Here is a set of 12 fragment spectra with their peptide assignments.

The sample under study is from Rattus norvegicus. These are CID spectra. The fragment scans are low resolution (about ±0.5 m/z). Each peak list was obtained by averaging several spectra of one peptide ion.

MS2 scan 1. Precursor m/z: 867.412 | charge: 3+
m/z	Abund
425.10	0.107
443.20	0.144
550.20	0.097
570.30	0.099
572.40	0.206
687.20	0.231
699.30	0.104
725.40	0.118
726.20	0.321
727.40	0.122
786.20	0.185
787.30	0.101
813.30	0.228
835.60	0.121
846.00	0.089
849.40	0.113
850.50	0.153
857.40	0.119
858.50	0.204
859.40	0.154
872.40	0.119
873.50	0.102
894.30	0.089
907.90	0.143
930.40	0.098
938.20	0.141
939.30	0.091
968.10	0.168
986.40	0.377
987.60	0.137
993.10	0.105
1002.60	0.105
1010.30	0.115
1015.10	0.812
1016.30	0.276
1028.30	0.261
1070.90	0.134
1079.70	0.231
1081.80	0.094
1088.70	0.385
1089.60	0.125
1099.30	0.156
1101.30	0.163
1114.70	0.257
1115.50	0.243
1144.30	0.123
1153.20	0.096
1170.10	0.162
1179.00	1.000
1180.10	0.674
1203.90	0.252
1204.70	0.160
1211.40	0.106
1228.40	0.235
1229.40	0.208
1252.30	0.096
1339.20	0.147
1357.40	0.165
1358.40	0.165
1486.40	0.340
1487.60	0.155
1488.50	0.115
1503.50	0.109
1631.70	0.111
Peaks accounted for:
b4+ 425.10
y4+ 443.20
y5+ 572.40
y6+ 687.20
b7+ 726.20
y7+ 786.20
y7+ 13C 787.30
b8+ 813.30
y8+ 857.40
b16++ 872.40
y16++ 894.30
b17++ 907.90
y17++ 938.20
y9+ 986.40
y9+ 13C 987.60
y18++ 1002.60
b10-H2O+ 1010.30
b19++ 1015.10
b10+ 1028.30
y20++ 1088.70
b11+ 1099.30
y10+ or b21++ 1114.70
y21++ 1153.20
b22-H2O++ 1170.10
b22++ 1179.00
y22++ 1203.90
b12+ 1228.40
b12+ 13C 1229.40
y23++ 1252.30
b13+ 1357.40
b13+ 13C 1358.40
b14+ 1486.40
b14+ 13C 1487.60
Rank 1: PPTETAESSQAEEEKEAVDEAKPK
Probability: 99%

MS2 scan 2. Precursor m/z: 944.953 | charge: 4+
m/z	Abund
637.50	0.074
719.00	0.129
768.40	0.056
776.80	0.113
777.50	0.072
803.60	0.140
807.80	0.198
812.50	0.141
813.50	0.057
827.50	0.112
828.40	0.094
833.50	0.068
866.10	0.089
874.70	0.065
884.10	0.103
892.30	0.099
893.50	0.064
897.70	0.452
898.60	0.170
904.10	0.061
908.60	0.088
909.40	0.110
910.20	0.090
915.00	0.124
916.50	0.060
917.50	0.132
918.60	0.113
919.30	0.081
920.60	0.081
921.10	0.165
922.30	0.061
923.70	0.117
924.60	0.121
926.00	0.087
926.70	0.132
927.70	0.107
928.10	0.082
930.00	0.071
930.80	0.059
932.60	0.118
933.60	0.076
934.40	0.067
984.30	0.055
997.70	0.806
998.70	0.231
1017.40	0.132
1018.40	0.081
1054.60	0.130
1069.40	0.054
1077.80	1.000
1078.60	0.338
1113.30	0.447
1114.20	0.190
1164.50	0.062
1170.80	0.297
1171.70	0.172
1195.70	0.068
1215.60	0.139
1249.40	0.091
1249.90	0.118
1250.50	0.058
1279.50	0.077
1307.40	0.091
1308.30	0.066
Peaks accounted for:
b13++ 776.80
b14++ 812.50
y15++ 897.70
y24+++ 921.10
y17++ 997.70
b8+ 1017.40
b8+ 13C 1018.40
y18++ 1077.80
y19++ 1113.30
b9+ 1164.50
y20++ 1170.80
y22++ 1249.90
b10+ 1279.50
y23++ 1307.40
Rank 1: TKAEWC[+57.0215]QIFDGTDAC[+57.0215]VTPVLTLEEALHHQHNR
Probability: 90%

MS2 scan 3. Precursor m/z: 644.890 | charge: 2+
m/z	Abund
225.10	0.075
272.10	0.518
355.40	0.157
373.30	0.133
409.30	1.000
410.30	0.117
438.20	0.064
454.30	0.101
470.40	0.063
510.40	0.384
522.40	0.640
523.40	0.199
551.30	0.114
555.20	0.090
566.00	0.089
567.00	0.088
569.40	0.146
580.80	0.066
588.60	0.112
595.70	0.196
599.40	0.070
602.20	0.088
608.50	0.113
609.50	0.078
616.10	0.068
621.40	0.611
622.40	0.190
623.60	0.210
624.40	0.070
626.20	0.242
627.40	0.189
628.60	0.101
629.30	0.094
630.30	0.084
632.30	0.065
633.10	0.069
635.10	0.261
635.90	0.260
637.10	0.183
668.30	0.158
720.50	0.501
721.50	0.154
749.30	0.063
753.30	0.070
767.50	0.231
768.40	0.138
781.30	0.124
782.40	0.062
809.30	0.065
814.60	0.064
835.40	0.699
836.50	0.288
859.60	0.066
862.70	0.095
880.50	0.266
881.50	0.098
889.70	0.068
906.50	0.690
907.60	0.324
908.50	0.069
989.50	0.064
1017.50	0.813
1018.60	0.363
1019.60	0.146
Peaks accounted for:
y2+ 272.10
a4+ 355.40
y3+ 409.30
y3+ 13C 410.30
b5+ 454.30
y9++ 510.40
y4+ 522.40
y4+ 13C 523.40
b6-H2O+ 551.30
b6+ 569.40
y5+ 621.40
y5+ 13C 622.40
b7+ 668.30
y6+ 720.50
y6+ 13C 721.50
b8-H2O+ 749.30
b8+ 767.50
b8+ 13C 768.40
y7+ 835.40
y7+ 13C 836.50
b9+ 880.50
b9+ 13C 881.50
y8+ 906.50
y8+ 13C 907.60
a10+ 989.50
b10+ 1017.50
b10+ 13C 1018.60
Rank 1: VGLLADVVLHPR
Probability: 99%

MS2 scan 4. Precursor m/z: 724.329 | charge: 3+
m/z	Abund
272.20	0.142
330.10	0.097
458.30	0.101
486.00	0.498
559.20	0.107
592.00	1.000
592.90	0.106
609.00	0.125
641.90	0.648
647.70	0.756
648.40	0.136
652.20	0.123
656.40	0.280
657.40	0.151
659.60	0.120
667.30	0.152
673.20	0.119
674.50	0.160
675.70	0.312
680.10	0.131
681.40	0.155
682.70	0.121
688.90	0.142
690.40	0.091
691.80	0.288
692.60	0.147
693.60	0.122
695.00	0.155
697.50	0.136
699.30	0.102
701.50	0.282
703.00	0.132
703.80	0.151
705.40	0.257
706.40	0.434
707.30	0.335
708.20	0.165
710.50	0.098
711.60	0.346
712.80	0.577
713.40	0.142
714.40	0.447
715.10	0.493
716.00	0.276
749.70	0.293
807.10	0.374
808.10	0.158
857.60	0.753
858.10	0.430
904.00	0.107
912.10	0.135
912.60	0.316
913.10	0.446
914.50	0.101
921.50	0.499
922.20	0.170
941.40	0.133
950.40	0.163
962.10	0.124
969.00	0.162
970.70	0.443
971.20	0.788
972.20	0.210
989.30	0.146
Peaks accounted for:
y2+ 272.20
b3+ 330.10
y4+ or b4+ 458.30
y9++ 486.00
b5+ 559.20
y11++ 592.00
y6+ 673.20
y13++ 691.80
y14++ or b14++ 749.70
y15++ 807.10
y16++ or b16++ 857.60
y17++ 921.50
b18++ 950.40
y18++ 971.20
b9+ 989.30
Rank 1: TEVQTDDAEPDPAESKGEPR
Probability: 99%

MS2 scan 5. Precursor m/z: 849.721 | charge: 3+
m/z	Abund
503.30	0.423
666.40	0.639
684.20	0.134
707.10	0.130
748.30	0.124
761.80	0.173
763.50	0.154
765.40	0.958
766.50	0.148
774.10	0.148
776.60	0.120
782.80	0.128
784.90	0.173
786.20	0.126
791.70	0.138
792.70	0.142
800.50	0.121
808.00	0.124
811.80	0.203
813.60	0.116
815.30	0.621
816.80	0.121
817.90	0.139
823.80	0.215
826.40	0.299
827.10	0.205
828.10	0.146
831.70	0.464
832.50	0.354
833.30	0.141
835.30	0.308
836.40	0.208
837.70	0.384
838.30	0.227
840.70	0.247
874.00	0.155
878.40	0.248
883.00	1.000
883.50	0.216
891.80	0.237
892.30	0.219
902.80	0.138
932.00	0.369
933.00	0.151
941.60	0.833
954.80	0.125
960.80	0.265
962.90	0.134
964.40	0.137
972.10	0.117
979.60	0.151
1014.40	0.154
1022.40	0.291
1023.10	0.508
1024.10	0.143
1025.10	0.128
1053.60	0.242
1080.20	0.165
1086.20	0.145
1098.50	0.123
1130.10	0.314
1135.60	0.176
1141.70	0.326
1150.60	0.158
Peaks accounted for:
y4+ 503.30
y5+ 666.40
y12++ 707.10
y13++ 763.50
y6+ 765.40
y6+ 13C 766.50
b14++ 784.90
b15++ 835.30
y7+ 878.40
b16-H2O++ 883.00
b16++ 891.80
b17++ 941.60
y8+ 979.60
b9+ 1022.40
b18++ 1023.10
b20++ 1130.10
y20++ 1150.60
Rank 1: SC[+57.0215]PTC[+57.0215]TDSLLNGDFTIVYDVNR
Probability: 90%

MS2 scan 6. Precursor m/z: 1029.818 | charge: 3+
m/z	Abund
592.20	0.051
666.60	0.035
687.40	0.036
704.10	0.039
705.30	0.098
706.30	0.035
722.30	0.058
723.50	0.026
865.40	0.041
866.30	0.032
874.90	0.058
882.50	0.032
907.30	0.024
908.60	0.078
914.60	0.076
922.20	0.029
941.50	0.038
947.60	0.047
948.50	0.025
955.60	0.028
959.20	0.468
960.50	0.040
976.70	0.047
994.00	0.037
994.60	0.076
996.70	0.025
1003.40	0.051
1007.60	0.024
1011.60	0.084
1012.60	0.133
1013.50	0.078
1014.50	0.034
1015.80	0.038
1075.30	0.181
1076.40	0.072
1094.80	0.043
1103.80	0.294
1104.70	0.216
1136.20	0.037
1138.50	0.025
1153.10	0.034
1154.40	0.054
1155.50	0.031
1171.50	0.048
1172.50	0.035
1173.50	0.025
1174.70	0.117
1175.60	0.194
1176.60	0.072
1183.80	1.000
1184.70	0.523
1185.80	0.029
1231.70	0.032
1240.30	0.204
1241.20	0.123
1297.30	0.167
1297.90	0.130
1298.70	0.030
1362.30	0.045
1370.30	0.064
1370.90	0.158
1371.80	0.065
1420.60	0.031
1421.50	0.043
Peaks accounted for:
b6-NH3+ 705.30
b6-NH3+ 13C 706.30
b6+ 722.30
y17++ 874.90
b7+ 882.50
y8+ 907.30
y19++ 959.20
y9-H2O+ 960.50
a9+ 1012.60
y21++ or y10+ 1075.30
y22++ 1103.80
b10+ 1171.50
b10+ 13C 1172.50
y23-H2O++ 1174.70
y23++ 1183.80
y24++ 1240.30
y25++ 1297.30
y26++ 1370.90
Rank 1: TFVFNIC[+57.0215]GTMPAC[+57.0215]GTVAGKPALGC[+57.0215]EAETK
Probability: 90%

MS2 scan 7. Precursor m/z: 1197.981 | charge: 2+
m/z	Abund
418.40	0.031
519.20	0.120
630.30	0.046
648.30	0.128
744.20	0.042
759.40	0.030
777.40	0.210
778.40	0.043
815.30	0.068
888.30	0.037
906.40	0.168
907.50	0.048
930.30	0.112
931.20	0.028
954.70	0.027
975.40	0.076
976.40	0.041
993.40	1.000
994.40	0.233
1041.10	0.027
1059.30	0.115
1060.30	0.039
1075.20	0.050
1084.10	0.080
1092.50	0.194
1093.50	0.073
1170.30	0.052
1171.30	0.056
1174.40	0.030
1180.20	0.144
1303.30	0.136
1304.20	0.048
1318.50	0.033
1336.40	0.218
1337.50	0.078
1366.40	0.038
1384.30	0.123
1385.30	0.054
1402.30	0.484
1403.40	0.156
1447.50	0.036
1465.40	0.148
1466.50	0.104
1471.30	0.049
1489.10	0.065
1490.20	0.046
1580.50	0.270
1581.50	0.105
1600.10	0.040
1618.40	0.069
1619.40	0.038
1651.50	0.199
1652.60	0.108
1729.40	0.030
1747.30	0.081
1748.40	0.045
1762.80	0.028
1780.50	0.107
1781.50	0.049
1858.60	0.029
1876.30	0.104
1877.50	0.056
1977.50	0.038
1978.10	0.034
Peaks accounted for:
y4+ 519.20
y5-H2O+ 630.30
y5+ 648.30
b6+ 744.20
y6+ 777.40
y6+ 13C 778.40
b7+ 815.30
y7-H2O+ 888.30
y7+ 906.40
y7+ 13C 907.50
b8+ 930.30
b8+ 13C 931.20
y16++ 954.70
y8-H2O+ 975.40
y8+ 993.40
y8+ 13C 994.40
b9-H2O+ 1041.10
b9+ 1059.30
b9+ 13C 1060.30
y18++ 1084.10
y9+ 1092.50
y9+ 13C 1093.50
b10-H2O+ 1170.30
b10-NH3+ 1171.30
b11+ 1303.30
b11+ 13C 1304.20
y11-H2O+ 1318.50
y11+ 1336.40
y11+ 13C 1337.50
b12-H2O+ 1384.30
b12+ 1402.30
b12+ 13C 1403.40
y12-H2O+ 1447.50
y12+ 1465.40
y12+ 13C 1466.50
y13+ 1580.50
y13+ 13C 1581.50
b14+ 1618.40
b14+ 13C 1619.40
y14+ 1651.50
y14+ 13C 1652.60
b15-H2O+ 1729.40
b15+ 1747.30
b15+ 13C 1748.40
y15+ 1780.50
y15+ 13C 1781.50
b16-H2O+ 1858.60
b16+ 1876.30
b16+ 13C 1877.50
b17+ 1977.50
Rank 1: VEEEQEADEEDVSEEETENR
Probability: 99%

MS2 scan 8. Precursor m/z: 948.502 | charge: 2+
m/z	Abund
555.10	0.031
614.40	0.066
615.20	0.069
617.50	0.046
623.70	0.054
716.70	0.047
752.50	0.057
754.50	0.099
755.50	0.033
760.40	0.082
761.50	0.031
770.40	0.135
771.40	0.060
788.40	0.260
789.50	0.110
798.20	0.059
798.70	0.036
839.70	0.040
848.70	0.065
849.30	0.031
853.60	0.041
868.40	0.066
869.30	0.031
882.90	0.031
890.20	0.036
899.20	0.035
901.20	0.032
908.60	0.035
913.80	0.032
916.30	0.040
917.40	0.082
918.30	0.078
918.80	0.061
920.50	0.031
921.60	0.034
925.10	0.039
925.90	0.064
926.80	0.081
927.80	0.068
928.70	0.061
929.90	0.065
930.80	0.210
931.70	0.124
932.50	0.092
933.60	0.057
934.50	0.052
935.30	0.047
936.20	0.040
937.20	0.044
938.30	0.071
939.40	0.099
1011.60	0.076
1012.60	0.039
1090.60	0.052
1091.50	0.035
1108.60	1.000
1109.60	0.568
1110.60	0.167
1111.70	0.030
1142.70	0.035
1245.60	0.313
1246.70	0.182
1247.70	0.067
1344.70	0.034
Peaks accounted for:
y5+ 617.50
y6+ 754.50
y6+ 13C 755.50
a7+ 760.40
b7-H2O+ 770.40
b7+ 788.40
b7+ 13C 789.50
y7+ 853.60
prec-H2O++ 939.40
y9+ 1011.60
y9+ 13C 1012.60
y10-H2O+ 1090.60
y10+ 1108.60
y10+ 13C 1109.60
b11+ 1142.70
y11+ 1245.60
y11+ 13C 1246.70
y12+ 1344.70
Rank 1: VTTYSVHPGTVHSELIR
Probability: 99%

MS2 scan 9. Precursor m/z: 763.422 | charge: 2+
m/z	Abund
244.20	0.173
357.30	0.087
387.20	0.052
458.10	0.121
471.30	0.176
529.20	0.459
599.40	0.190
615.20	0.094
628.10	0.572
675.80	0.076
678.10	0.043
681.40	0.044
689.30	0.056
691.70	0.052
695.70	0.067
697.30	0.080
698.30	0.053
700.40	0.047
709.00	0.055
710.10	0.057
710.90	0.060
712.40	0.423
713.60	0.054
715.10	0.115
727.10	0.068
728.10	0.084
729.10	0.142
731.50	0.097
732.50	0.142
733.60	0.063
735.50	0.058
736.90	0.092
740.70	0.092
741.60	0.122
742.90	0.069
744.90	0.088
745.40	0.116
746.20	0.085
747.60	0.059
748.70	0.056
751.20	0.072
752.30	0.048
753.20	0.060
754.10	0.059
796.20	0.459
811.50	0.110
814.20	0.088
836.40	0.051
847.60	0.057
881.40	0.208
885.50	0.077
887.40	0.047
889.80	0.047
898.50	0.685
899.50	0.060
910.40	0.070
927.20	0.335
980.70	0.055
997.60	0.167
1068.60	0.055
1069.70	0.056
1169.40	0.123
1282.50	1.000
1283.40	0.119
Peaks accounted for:
y2+ 244.20
y3+ 357.30
b3+ 387.20
b4+ 458.10
y4+ 471.30
b5+ 529.20
y5+ 599.40
b6+ 628.10
b7-H2O+ 697.30
y6+ 712.40
y6+ 13C 713.60
b7+ 715.10
y7+ 811.50
b8+ 814.20
y8-NH3+ 881.40
y8+ 898.50
b9-NH3+ 910.40
b9+ 927.20
y9+ 997.60
y10+ 1068.60
b11+ 1169.40
b12+ 1282.50
b12+ 13C 1283.40
Rank 1: Q[-17.0265]FQAAVSVIQNLPK
Probability: 99%

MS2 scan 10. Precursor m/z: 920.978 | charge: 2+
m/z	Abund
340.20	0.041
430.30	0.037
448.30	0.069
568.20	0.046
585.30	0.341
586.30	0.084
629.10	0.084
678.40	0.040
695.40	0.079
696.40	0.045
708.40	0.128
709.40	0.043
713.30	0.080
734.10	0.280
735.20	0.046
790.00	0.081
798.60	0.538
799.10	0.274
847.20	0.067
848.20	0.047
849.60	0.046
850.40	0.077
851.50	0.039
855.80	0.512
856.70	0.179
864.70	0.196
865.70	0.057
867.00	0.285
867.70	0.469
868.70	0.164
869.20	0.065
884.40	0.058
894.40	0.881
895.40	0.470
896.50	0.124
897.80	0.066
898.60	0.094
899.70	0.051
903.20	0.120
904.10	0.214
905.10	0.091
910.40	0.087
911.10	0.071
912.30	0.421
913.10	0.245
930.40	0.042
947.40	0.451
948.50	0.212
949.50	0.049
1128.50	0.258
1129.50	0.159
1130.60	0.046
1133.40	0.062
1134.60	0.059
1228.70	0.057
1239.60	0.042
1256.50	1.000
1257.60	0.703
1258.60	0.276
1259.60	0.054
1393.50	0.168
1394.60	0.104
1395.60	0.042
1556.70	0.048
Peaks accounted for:
b3-H2O+ 430.30
b3+ 448.30
y5-NH3+ 568.20
y5+ 585.30
y5+ 13C 586.30
y6-H2O+ 695.40
y6-H2O+ 13C 696.40
b5+ 708.40
b5+ 13C 709.40
y6+ 713.30
b11++ 734.10
b12++ 798.60
y7+ 850.40
y7+ 13C 851.50
b6+ 894.40
b6+ 13C 895.40
prec-H2O++ 912.30
y8-NH3+ 930.40
y8+ 947.40
y8+ 13C 948.50
b8+ 1128.50
b8+ 13C 1129.50
y9+ 1133.40
b9-NH3+ 1239.60
b9+ 1256.50
b9+ 13C 1257.60
y11+ 1393.50
y11+ 13C 1394.60
y12+ 1556.70
Rank 1: RKYPYWPHQPIENL
Probability: 99%

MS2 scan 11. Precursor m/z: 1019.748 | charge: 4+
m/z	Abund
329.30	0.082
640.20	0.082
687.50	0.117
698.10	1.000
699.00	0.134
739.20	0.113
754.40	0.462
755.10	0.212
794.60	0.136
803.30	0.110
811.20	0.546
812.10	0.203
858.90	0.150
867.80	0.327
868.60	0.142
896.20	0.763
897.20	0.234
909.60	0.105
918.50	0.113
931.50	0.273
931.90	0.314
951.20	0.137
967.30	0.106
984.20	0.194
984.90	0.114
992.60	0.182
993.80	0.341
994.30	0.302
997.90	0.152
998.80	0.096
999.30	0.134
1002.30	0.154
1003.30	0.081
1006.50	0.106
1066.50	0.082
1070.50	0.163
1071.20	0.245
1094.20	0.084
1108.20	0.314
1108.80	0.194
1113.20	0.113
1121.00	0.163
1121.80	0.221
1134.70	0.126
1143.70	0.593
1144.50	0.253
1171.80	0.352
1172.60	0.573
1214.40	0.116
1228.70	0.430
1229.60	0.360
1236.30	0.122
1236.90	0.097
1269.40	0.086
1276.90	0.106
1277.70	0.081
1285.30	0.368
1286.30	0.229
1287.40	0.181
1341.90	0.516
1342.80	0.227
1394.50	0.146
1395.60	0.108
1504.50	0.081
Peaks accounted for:
y3+ 329.30
b5+ 640.20
y13++ 698.10
b6+ or b18+++ 739.20
y14++ 754.40
y7+ 803.30
y15++ 811.20
b14++ or y16++ 867.80
y17++ or y25+++ 896.20
b15++ 918.50
y8+ 931.50
y18++ 931.90
y20++ 1070.50
b18++ 1108.20
y21++ 1121.00
b19-H2O++ 1134.70
b19++ 1143.70
y22++ 1171.80
b21++ 1228.70
y23++ 1236.30
y34+++ or b22-NH3++ 1276.90
b22++ 1285.30
b23++ 1341.90
b12+ 1504.50
Rank 1: Q[-17.0265]HEDFVWLHDTLTETTDYAGLIIPPAPTKPDFDGPR
Probability: 99%

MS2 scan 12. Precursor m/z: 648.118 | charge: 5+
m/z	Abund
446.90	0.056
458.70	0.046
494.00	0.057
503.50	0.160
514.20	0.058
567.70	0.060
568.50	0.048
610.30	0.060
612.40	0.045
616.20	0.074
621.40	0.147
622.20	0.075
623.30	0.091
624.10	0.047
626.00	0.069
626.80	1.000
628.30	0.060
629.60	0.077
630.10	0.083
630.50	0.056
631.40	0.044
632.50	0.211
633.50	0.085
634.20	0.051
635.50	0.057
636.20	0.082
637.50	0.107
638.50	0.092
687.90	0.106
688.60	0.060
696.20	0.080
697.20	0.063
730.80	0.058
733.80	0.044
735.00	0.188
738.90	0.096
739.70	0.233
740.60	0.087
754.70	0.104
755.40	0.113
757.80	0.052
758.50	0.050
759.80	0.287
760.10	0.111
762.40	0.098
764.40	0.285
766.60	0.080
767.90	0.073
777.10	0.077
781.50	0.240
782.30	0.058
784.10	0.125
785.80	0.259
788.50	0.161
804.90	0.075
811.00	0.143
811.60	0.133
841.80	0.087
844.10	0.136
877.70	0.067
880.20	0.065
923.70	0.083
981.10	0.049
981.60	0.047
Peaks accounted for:
y8++ 503.50
y4+ 514.20
y10++ 632.50
y18+++ 735.00
y6+ 755.40
y20+++ 811.00
y14++ 841.80
y21+++ 844.10
b17++ or y15++ 923.70
y16++ 981.10
Rank 1: PSVGEHTVEVLKDYGFSQEEIHQLHSDR
Probability: 99%